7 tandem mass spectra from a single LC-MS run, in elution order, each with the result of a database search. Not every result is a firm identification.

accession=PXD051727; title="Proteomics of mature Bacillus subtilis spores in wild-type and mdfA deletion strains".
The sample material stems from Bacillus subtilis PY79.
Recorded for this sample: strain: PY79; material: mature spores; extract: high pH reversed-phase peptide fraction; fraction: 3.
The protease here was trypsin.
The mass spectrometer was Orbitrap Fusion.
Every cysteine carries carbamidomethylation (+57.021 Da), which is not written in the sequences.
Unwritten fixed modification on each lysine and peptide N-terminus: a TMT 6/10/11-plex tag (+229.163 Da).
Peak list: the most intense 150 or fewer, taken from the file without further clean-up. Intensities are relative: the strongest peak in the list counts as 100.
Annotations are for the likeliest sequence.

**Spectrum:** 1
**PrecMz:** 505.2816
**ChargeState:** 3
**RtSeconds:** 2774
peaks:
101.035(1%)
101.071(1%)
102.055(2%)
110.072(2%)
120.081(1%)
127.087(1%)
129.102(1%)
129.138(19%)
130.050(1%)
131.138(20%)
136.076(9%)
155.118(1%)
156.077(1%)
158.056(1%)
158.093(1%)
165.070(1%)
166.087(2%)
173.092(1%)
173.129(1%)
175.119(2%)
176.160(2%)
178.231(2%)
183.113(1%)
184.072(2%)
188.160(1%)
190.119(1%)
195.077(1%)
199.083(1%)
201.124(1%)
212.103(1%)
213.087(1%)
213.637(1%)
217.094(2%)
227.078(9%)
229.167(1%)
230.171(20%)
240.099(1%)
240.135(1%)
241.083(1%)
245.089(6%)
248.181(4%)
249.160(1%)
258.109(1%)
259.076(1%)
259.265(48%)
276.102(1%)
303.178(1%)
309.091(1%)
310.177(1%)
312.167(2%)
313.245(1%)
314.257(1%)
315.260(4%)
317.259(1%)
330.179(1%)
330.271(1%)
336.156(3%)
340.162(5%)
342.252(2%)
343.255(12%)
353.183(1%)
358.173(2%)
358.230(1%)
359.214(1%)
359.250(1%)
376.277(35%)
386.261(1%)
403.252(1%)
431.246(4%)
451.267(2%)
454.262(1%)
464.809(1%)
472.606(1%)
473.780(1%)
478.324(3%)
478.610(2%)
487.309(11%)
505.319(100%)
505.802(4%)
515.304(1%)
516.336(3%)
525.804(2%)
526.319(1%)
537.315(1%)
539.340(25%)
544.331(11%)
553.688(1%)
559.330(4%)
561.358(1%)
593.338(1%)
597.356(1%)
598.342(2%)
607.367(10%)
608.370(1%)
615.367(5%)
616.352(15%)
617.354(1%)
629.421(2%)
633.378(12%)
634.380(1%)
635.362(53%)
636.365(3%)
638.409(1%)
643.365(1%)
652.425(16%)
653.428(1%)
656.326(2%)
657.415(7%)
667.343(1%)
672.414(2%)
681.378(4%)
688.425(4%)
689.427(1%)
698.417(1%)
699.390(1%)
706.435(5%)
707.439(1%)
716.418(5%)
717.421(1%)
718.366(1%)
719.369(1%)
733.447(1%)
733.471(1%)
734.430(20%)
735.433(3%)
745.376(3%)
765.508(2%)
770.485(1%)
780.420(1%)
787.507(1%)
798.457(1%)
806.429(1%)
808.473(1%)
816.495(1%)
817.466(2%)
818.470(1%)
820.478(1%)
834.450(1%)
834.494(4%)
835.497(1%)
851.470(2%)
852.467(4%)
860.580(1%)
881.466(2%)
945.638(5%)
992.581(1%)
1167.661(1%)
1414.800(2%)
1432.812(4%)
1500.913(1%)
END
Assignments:
- imm. Q, 101.071
- imm. E, 102.055
- reporter ion, 129.138
- reporter ion, 131.138
- imm. Y, 136.076
- whole tag, 230.171
- internal QE-H2O, 240.099
- internal QE, 258.109
- internal M(+15.99)Q, 276.102
- a1+, 315.260
- b1+, 343.255
- y1-NH3+, 359.250
- y1+, 376.277
- a2+, 478.324
- y2-H2O+, 487.309
- a3+, 607.367
- a3+ isotope, 608.370
- y3-H2O+, 615.367
- y3-NH3+, 616.352
- y3-NH3+ isotope, 617.354
- y3+, 633.378
- y3+ isotope, 634.380
- b3+, 635.362
- b3+ isotope, 636.365
- a4+, 706.435
- a4+ isotope, 707.439
- b4-H2O+, 716.418
- b4-H2O+ isotope, 717.421
- b4+, 734.430
- b4+ isotope, 735.433
- y4+, 780.420
- b5-CH4SO+, 817.466
- b5-CH4SO+ isotope, 818.470
- b5+, 881.466
Possible sequences:
- LYEVM(+15.99)QEK - toss-up

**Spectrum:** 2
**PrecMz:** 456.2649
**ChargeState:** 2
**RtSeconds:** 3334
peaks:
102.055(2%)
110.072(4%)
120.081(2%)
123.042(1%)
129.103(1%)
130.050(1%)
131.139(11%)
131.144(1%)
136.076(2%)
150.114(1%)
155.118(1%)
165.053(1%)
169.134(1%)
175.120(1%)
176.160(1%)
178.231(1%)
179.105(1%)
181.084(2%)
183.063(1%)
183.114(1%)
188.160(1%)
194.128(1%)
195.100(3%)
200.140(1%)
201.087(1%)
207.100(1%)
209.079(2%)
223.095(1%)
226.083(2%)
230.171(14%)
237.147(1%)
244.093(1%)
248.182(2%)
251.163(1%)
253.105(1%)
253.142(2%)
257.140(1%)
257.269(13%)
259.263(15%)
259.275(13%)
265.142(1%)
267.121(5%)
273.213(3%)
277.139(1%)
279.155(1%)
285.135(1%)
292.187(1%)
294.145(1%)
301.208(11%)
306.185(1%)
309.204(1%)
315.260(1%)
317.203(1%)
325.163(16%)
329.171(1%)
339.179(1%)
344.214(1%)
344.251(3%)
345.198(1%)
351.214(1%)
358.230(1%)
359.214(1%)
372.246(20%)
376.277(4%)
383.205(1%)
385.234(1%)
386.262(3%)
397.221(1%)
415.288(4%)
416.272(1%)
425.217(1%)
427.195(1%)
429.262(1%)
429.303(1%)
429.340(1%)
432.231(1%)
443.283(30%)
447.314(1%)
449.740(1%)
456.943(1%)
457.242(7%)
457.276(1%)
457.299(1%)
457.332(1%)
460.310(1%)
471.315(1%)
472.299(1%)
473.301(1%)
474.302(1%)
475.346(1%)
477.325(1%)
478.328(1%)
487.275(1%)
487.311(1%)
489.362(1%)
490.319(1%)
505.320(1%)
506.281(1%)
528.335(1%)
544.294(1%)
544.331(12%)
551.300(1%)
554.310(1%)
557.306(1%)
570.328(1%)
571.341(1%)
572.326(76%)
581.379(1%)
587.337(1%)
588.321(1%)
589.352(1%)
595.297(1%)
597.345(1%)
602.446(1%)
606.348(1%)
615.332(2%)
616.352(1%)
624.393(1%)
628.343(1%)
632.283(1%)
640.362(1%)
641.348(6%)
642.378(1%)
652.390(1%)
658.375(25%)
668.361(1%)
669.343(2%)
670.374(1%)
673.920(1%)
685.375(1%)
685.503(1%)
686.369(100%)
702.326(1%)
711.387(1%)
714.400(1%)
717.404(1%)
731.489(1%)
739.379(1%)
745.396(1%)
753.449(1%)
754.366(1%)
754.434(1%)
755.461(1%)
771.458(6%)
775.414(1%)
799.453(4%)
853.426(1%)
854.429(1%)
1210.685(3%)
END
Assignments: none made
Possible sequences: unassigned

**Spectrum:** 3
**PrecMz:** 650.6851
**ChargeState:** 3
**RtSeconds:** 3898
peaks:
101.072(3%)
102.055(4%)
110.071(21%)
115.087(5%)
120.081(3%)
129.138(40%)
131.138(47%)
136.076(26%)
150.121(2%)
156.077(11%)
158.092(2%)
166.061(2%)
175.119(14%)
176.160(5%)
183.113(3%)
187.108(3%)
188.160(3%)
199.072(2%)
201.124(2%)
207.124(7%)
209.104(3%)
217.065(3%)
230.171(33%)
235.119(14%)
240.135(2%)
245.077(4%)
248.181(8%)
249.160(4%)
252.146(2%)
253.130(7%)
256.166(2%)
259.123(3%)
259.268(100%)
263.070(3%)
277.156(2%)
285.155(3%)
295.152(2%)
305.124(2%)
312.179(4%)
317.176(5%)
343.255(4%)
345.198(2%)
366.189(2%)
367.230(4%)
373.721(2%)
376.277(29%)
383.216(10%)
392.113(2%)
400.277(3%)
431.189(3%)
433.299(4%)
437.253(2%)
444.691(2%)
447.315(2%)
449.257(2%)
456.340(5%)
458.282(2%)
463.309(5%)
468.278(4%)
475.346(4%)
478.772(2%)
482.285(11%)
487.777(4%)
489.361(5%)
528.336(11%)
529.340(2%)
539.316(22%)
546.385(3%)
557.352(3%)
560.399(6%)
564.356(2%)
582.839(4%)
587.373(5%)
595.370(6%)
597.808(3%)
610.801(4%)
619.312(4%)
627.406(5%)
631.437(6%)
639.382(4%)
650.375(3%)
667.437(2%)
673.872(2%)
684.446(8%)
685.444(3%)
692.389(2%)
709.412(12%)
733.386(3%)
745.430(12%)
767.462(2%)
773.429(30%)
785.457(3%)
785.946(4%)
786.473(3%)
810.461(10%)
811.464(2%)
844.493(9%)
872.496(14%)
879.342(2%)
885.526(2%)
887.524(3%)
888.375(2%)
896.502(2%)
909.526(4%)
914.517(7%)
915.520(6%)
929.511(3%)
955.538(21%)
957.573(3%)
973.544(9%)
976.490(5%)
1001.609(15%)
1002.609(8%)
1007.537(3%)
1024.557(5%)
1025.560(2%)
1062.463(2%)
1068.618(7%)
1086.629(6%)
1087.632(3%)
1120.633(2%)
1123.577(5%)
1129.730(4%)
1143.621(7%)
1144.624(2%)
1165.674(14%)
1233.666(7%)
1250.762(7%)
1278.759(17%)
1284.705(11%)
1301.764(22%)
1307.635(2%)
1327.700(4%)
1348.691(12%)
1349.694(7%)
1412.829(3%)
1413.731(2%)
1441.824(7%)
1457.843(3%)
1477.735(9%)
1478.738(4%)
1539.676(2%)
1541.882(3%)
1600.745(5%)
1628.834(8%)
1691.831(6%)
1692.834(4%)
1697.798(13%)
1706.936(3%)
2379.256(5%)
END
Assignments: none made
Possible sequences: unassigned
Some peaks fit a peptide that may have been co-isolated: HTAPHVTLM(+15.99)DEVDVTNLVAHR (4+), giving y1+ 175.119, y2+ 312.179, y3+ 383.216, b2+ 468.278, y4+ 482.285, b3+ 539.316, y5+ 595.370, y6+ 709.412, b5+ 773.429, y7+ 810.461, b6+ 872.496, y8+ 909.526, b7+ 973.544, y9+ 1024.557, b8+ 1086.629, b9+ 1233.666, b10+ 1348.691, b11+ 1477.735, b13+ 1691.831

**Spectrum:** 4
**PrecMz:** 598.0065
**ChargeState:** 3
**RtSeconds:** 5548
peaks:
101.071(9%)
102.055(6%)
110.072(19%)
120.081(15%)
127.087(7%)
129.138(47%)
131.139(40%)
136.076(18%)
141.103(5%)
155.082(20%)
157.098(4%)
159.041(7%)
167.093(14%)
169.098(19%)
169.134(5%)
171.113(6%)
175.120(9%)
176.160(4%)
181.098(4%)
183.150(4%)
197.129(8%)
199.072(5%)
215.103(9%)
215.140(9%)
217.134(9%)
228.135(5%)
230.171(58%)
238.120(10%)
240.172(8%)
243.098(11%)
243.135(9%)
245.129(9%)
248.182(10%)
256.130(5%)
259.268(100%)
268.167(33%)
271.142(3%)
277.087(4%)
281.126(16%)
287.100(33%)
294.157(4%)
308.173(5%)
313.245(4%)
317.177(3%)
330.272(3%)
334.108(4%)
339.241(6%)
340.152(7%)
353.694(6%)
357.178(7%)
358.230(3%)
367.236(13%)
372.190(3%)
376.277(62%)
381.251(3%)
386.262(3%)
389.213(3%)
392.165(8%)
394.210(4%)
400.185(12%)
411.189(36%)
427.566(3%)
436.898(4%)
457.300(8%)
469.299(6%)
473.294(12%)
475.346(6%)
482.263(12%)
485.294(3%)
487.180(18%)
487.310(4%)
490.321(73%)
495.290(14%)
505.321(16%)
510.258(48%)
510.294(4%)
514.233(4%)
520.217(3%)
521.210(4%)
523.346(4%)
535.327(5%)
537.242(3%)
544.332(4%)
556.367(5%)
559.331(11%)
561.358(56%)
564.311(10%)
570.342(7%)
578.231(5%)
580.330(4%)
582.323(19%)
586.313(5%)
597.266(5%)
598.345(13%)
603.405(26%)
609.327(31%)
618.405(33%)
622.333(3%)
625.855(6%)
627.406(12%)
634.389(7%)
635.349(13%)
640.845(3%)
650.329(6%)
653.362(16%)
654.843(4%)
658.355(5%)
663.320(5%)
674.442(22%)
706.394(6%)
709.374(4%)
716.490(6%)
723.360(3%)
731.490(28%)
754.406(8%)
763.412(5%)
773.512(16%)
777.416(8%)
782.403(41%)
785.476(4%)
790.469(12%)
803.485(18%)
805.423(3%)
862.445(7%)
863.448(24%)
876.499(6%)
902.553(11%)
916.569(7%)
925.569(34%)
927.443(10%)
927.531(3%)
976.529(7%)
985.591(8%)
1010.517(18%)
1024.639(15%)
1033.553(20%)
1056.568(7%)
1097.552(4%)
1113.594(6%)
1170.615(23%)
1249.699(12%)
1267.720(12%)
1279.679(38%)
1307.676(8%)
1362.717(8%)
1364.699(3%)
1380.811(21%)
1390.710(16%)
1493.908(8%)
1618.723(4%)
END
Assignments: none made
Possible sequences: not identified

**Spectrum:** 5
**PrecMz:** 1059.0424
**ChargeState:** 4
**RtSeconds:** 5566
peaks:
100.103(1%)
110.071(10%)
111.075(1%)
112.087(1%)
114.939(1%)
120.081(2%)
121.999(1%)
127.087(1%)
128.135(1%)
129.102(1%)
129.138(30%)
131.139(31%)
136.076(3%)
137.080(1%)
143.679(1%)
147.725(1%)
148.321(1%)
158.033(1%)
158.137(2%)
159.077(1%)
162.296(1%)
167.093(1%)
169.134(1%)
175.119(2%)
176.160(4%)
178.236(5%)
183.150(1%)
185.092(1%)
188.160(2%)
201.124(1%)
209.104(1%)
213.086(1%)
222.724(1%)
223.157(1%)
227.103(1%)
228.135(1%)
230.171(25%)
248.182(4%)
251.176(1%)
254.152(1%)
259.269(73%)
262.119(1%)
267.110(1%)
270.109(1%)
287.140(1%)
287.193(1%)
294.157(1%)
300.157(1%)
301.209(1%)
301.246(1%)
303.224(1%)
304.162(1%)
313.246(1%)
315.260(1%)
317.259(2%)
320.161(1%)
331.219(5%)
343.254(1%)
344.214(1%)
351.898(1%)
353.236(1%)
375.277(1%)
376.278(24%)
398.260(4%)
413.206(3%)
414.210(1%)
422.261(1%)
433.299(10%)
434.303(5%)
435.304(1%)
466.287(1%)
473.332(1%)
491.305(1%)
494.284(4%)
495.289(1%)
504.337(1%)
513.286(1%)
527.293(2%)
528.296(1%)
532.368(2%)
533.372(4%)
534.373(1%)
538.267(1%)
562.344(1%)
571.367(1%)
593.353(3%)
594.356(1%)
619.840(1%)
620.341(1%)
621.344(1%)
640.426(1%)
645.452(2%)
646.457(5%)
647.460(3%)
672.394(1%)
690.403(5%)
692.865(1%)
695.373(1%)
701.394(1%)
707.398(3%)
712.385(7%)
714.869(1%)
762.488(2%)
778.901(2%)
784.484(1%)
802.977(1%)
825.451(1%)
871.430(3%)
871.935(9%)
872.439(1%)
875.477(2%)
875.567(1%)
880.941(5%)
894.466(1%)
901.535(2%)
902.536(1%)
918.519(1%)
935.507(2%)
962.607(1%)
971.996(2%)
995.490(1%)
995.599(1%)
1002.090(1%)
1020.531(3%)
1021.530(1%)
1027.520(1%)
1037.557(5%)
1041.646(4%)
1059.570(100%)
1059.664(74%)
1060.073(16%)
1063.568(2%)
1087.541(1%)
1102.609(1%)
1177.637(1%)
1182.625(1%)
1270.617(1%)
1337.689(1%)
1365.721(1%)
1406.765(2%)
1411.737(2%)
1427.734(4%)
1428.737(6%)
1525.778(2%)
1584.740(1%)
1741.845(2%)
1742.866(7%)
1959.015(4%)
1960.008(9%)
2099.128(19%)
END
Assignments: none made
Possible sequences: no confident match

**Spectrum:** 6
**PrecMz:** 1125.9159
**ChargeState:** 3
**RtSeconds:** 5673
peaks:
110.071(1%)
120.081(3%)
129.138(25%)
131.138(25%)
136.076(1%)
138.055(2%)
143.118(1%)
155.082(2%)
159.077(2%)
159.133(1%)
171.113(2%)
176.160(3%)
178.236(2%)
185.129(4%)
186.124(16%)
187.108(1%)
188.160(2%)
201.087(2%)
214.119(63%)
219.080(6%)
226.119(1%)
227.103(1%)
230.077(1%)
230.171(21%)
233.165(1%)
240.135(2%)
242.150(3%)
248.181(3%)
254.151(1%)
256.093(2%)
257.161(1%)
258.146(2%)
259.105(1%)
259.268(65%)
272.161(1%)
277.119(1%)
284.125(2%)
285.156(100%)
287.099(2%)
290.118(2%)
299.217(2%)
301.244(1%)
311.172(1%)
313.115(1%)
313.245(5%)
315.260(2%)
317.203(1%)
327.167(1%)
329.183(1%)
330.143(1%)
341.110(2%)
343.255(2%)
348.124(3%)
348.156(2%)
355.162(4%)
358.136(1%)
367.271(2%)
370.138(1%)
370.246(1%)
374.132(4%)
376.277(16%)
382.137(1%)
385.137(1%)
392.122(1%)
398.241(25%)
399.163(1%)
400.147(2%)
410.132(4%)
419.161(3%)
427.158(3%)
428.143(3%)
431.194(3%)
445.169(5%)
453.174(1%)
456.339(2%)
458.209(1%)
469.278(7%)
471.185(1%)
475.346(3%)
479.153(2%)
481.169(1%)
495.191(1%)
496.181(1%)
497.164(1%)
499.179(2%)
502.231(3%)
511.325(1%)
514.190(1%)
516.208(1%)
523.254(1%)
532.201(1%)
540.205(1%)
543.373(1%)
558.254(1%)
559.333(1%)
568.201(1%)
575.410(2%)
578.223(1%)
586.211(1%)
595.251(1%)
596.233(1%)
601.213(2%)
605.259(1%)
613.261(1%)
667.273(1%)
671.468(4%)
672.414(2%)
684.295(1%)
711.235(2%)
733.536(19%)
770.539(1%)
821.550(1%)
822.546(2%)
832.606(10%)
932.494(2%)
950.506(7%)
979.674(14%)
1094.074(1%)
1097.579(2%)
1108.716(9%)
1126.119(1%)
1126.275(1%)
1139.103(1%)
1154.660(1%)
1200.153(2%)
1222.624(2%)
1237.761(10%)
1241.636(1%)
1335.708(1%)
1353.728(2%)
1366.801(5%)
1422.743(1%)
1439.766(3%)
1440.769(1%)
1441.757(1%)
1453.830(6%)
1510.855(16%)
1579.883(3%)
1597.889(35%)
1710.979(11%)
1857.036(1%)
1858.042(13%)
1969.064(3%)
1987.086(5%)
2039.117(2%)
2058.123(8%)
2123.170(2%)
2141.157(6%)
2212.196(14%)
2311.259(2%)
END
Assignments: none made
Possible sequences: no confident match

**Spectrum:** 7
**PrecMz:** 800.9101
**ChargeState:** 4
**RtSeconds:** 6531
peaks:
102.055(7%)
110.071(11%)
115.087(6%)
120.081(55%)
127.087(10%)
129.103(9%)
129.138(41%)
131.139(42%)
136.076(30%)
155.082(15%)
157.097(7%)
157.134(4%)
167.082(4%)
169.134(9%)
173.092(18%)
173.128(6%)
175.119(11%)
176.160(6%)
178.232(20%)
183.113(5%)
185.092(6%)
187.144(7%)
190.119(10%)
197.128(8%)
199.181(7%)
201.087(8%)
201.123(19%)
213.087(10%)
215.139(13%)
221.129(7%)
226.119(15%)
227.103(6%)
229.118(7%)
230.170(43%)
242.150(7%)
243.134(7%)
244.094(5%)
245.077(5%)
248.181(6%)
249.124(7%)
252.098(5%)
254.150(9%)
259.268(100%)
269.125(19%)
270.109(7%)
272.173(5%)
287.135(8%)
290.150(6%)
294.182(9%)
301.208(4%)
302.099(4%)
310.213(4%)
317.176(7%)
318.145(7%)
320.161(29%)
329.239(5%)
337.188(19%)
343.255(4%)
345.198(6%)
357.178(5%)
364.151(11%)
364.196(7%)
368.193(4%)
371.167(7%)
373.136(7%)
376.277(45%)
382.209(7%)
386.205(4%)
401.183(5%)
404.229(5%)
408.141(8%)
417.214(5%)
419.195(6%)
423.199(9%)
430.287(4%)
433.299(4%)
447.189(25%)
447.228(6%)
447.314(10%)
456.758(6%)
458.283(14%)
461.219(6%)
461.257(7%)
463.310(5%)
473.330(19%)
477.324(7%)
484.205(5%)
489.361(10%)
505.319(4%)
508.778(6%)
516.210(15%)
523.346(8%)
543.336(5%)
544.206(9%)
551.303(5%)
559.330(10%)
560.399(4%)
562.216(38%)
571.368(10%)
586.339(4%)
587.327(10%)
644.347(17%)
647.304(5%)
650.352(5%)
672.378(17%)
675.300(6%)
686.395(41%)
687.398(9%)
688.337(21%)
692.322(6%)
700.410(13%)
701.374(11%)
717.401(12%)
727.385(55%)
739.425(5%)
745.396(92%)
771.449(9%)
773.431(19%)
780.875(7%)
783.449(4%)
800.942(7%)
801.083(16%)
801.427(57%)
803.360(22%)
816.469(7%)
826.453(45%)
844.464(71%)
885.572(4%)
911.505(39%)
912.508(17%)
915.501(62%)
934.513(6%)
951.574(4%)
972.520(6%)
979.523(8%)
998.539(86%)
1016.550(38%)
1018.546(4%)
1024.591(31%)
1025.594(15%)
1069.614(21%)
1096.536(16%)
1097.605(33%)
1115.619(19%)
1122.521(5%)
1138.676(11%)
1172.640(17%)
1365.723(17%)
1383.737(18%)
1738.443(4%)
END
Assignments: none made
Possible sequences: no peptide assigned